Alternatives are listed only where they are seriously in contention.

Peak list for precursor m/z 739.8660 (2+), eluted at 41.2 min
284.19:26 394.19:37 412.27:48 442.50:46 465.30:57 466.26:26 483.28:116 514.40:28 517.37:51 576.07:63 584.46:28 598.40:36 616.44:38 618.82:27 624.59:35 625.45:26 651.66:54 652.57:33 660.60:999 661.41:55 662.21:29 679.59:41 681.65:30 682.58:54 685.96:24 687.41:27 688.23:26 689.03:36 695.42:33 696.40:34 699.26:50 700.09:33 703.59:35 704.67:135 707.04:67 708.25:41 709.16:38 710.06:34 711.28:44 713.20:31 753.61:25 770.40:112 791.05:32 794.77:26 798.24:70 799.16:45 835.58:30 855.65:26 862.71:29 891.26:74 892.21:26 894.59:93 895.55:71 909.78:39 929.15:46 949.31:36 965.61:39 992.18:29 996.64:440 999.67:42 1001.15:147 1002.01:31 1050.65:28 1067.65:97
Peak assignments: 770.40 y8; 996.64 y10; 1067.65 y11; 284.19 b3; 412.27 b4; 483.28 b5; 584.46 y6-18; 394.19 b4-18; 465.30 b5-18
Candidate sequences:
1. (+27.99)-SPAQAPEPAAEGLGR 35%
Measured neutral mass: 1477.717 Da

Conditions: Species in the dataset: Mus musculus and Rattus norvegicus. Recorded for this sample: material: brain membrane fraction; treatment: affinity purification with anti-RTN4R; method: Orbitrap Elite, CID top10. Digestion was done with trypsin. The fragment scans are low resolution (about ±0.5 m/z).